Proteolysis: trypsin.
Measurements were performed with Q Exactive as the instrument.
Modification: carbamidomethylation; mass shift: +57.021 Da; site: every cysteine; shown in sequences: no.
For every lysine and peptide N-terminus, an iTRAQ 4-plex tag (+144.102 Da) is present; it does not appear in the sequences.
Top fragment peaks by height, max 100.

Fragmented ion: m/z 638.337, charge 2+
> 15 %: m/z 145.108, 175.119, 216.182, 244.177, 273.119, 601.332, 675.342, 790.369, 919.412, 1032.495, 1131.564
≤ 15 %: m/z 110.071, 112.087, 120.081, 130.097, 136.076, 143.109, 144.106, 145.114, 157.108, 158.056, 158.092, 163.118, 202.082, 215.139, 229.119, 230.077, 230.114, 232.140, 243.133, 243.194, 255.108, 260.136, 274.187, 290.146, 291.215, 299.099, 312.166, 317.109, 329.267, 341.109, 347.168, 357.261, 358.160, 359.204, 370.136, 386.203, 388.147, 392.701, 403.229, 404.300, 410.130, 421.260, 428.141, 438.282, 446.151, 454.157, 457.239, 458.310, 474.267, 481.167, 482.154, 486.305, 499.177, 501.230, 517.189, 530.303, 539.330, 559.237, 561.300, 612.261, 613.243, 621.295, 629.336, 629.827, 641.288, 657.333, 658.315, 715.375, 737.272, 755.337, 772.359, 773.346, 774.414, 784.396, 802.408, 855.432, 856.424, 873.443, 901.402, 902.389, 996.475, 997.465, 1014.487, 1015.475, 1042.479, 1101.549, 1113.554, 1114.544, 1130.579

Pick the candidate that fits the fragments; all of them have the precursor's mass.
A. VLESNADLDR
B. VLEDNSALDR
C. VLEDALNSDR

Answer: B
In terms of matched b and y ions, the counts are 11 for A, 17 for B and 11 for C.

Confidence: almost certain
Explained peaks: y1 175.119; y2 290.146; y3 403.229; y4 474.267; y5 561.300; y6 675.342; y7 790.369; y8 919.412; y9 1032.495; b1 244.177; b2 357.261; b3 486.305; b4 601.332; b5 715.375; b6 802.408; b7 873.443; b9 1101.549; y1-H2O 157.108; y1-NH3 158.092; y2-NH3 273.119; y3-NH3 386.203; y4-NH3 457.239; y6-H2O 657.333; y6-NH3 658.315; y7-H2O 772.359; y7-NH3 773.346; y8-H2O 901.402; y8-NH3 902.389; y9-H2O 1014.487; y9-NH3 1015.475; b6-H2O 784.396; b7-H2O 855.432; b7-NH3 856.424; a1 216.182; a2 329.267; a3 458.310; a6 774.414; precursor-H2O²⁺ 629.336; precursor-NH3²⁺ 629.827; int. NS 202.082; int. LE-CO 215.139; int. LD 229.119; int. DN 230.077; int. LE 243.133; int. DNS-H2O 299.099; int. DNS 317.109; int. LED 358.160; int. DNSA 388.147; int. EDNS 446.151; imm. R-NH3 112.087; intact tag 145.108